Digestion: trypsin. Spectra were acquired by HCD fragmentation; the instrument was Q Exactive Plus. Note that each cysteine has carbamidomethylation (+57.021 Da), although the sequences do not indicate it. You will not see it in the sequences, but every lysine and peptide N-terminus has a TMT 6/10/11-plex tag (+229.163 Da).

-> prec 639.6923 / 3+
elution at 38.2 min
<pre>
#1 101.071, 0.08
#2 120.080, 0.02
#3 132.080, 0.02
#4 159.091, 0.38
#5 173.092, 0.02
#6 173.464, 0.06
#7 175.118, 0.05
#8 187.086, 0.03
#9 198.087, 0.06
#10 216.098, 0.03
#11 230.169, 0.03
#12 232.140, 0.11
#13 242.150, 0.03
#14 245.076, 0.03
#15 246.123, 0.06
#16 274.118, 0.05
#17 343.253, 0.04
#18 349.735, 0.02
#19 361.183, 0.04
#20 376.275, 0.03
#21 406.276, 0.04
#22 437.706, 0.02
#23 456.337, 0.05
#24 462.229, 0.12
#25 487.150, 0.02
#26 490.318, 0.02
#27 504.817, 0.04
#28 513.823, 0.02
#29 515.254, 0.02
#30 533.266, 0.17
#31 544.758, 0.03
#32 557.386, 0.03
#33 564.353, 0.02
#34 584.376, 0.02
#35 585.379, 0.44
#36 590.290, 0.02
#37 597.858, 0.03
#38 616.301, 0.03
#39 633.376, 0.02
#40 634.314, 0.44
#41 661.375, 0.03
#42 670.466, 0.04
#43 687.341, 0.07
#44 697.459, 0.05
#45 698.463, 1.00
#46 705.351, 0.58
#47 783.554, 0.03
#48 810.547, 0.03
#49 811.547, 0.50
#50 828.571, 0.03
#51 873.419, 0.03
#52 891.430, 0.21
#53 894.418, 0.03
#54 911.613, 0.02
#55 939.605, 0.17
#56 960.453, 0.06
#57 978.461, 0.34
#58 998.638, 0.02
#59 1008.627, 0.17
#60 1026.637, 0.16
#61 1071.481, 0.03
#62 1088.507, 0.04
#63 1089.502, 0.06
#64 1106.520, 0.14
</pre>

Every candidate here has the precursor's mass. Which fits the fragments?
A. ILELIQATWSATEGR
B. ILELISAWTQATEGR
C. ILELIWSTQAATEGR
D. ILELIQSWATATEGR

The answer is D, ILELIQSWATATEGR. Matched b and y ions per candidate: 13 for A, 11 for B, 11 for C and 17 for D.

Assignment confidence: 99%
Peaks accounted for: immonium Q = 101.071; immonium W = 159.091; int(AT) = 173.092; y1 = 175.118; int(QS-H2O) = 198.087; int(QS) = 216.098; whole tag = 230.169; y2 = 232.140; int(IQ) = 242.150; int(SW-CO) = 246.123; int(SW) = 274.118; b1 = 343.253; y3 = 361.183; y8-NH3++ = 437.706; b2 = 456.337; y4 = 462.229; y5-H2O = 515.254; y5 = 533.266; y10-H2O++ = 544.758; a3 = 557.386; b3 = 585.379; y6-H2O = 616.301; y6 = 634.314; a4 = 670.466; y7-H2O = 687.341; b4 = 698.463; y7 = 705.351; a5 = 783.554; b5 = 811.547; y8-H2O = 873.419; y8 = 891.430; a6 = 911.613; b6 = 939.605; y9-H2O = 960.453; y9 = 978.461; a7 = 998.638; b7-H2O = 1008.627; b7 = 1026.637; y10-H2O = 1088.507; y10-NH3 = 1089.502; y10 = 1106.520